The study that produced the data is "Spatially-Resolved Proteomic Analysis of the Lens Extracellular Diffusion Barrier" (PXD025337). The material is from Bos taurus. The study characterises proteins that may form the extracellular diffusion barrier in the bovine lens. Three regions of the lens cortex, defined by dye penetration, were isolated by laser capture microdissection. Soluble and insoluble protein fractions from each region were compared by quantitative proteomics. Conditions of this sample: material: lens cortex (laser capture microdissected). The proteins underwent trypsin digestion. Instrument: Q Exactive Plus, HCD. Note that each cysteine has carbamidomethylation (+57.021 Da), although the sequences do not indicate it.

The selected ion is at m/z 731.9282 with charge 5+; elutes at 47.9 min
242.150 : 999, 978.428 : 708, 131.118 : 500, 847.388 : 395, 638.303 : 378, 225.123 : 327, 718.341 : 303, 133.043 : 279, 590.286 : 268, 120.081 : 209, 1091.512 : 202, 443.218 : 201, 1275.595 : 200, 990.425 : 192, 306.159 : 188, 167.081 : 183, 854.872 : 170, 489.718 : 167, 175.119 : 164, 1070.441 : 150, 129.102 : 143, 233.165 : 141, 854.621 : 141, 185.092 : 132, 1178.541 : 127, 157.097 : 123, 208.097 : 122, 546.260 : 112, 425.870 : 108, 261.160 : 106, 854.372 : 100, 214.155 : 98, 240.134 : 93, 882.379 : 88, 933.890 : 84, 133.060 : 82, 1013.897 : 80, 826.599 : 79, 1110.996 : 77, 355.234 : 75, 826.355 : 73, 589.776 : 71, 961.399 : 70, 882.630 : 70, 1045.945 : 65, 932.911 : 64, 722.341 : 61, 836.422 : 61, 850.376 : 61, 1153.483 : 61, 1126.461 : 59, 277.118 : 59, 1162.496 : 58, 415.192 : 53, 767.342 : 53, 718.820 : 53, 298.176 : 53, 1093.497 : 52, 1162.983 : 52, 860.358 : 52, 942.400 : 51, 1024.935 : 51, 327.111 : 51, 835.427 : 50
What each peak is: y1 +R = 175.119, y2 +M = 306.159, y3 +H = 443.218, y4 +F = 590.286, y5 +Q = 718.341, y6 +E = 847.388, y7 +M = 978.428, y7²⁺ = 489.718, y8 +I = 1091.512, y8²⁺ = 546.260, y9 +S = 1178.541, y9²⁺ = 589.776, y10 +P = 1275.595, y10²⁺ = 638.303, y10³⁺ = 425.870, b2 +LQ = 242.150, b3 +I = 355.234, b19²⁺ = 1110.996, y6-H2O²⁺ = 415.192, y7-NH3 = 961.399, b2-NH3 = 225.123, a2 = 214.155, internal PS-CO = 157.097, internal PS-H2O = 167.081, internal PS = 185.092, internal IF-CO = 233.165, internal IF = 261.160, internal FE = 277.118, internal PSI = 298.176, imm F = 120.081, imm C(cam) = 133.043
Proposed peptide: LQIFEKGDFNGQMHETTEDCPSIMEQFHMR
P(correct): 0.90
Modifications: only the fixed ones
Theoretical neutral mass: 3654.6000 Da
Bonds covered: 13 of 29
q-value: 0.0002
Order not fixed by the main ion series: L1-Q2, F4-D19